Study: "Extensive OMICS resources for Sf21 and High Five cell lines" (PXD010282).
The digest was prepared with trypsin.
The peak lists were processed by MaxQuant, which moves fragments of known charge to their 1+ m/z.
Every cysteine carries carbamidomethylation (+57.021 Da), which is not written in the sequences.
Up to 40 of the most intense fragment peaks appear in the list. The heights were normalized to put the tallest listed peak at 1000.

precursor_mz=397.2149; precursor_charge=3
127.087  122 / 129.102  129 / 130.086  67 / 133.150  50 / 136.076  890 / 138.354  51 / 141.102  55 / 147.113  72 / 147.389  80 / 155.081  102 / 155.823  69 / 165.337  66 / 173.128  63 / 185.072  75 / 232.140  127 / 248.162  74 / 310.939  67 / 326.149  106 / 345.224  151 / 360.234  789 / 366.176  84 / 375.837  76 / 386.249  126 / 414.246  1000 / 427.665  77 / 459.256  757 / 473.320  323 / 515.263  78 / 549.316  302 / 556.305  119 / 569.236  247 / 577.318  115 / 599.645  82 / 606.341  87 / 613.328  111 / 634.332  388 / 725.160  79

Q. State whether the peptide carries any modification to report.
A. No, nothing to report.

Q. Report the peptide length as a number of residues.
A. Peptide length = 11 residues.

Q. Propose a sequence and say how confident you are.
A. RVTGYGPPNTK
Confidence: 99%

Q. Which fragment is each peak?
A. {"147.11": "y1", "248.16": "y2", "459.26": "y4", "556.31": "y5", "613.33": "y6", "414.25": "b4", "577.32": "b5", "634.33": "b6", "129.10": "y1-H2O", "130.09": "y1-NH3", "386.25": "a4", "549.32": "a5", "127.09": "int. GP-CO", "155.08": "int. GP", "366.18": "int. GPPN", "136.08": "immonium Y"}

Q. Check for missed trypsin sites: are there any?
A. The chain stayed uncut after R1, which makes 1.

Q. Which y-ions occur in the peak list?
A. y1, y2, y4, y5 and y6.

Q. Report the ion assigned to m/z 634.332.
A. m/z 634.332 is b6: the first 6 residues (RVTGYG), charge 1+.

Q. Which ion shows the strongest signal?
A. That's b4 at m/z 414.246, in other words the first 4 residues (RVTG), charge 1+.